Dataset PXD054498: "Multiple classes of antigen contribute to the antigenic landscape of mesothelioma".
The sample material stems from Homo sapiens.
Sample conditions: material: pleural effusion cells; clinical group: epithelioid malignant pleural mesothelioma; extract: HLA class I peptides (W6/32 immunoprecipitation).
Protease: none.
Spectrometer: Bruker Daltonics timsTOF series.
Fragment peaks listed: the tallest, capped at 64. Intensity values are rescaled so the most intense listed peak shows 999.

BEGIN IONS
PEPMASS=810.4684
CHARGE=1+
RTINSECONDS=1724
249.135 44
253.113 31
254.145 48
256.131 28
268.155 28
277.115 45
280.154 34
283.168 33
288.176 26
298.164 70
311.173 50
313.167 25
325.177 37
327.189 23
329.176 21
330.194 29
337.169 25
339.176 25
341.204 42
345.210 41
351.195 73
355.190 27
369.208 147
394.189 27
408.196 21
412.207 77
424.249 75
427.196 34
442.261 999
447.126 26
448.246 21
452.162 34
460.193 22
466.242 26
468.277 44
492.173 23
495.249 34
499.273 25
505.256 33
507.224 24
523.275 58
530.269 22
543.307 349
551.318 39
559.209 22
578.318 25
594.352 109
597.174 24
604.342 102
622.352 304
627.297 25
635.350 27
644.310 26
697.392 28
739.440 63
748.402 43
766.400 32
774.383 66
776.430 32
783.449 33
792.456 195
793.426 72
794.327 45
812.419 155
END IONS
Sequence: APVTPGVGL, 0.99
Mods: none
Chemical formula: C37H63N9O11
Calculated mass: 809.4647 Da
Share of listed intensity explained: 63%
From protein: Muscleblind-like protein 2 (MBNL2, Q5VZF2)
Position in protein: 135-143
Protein's organism: Homo sapiens
Fragment ions: 254.15 (int PGV), 256.13 (int TPG), 268.16 (b3), 311.17 (int PGVG), 345.21 (y4), 351.20 (b4-H2O), 355.19 (int VTPG), 369.21 (b4), 442.26 (y5), 448.25 (b5-H2O), 523.28 (b6), 543.31 (y6), 551.32 (int PVTPGV), 594.35 (a7), 604.34 (b7-H2O), 622.35 (b7), 739.44 (y8), 792.46 (precursor-H2O), 793.43 (precursor-NH3)